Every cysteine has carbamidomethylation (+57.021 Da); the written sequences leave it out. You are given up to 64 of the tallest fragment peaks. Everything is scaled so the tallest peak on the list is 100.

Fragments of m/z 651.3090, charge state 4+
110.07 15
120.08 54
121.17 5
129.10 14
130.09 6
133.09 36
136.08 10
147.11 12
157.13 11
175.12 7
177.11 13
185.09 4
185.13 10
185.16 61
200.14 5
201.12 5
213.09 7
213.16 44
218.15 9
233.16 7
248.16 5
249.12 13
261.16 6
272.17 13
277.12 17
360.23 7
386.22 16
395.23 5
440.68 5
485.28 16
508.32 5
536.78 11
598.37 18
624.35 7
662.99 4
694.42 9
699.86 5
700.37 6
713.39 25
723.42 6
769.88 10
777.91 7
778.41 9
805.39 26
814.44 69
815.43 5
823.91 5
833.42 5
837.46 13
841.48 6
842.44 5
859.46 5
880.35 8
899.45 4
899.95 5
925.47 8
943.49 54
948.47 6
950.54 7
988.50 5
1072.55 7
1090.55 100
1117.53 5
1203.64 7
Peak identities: y1 +K = 147.11; y2 +A = 218.15; y13++ = 769.88; y14++ +A = 805.39; b8 = 880.35; b8++ = 440.68; y1-H2O = 129.10; y1-NH3 = 130.09; y2-H2O = 200.14; y2-NH3 = 201.12; immonium H = 110.07; immonium Y = 136.08
Best candidate: (+42.01)-THQGENNGLANSIRDSLNEYEAK
Posterior probability: 0.35
Alternatives: none of these, 0.65
Measured neutral mass: 2601.207 Da

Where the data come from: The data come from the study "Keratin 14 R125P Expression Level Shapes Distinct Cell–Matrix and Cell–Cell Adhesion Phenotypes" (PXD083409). Organism: Homo sapiens. The proteins were cleaved with trypsin. The data come from Q Exactive HF.